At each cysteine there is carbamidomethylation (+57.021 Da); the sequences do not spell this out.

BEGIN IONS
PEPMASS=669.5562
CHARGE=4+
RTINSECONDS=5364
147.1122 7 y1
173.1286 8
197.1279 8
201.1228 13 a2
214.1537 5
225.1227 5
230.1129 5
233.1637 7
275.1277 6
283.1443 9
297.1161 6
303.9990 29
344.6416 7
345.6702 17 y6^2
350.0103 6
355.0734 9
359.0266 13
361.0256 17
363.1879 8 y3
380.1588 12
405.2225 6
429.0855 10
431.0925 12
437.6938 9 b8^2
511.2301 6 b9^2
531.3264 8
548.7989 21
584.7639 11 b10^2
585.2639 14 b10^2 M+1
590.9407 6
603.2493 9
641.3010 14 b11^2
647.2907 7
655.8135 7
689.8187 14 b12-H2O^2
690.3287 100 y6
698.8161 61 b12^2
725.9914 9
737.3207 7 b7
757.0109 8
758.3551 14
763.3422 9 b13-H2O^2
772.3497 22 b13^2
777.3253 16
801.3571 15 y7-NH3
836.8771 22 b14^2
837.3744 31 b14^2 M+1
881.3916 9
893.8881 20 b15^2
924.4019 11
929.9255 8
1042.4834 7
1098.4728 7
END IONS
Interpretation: DIDHNAAHFFLDFENAQPTESEK - very strong
Calculated mass: 2674.1936 Da
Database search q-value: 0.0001
Protein: CYFIP related Rac1 interactor B (CYRIB, A0ABI0P5A3)
Location: 11-33
Measured neutral mass: 2674.196 Da
Residues the ladder does not order: D1-A7, A16-Q17, P18-E20, S21-E22

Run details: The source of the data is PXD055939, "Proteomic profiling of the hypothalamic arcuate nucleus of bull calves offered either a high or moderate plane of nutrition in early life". The sample under study is from Bos taurus. Experimental condition: material: hypothalamic arcuate nucleus. The proteins underwent trypsin digestion. Instrument and fragmentation method: Q Exactive HF, HCD.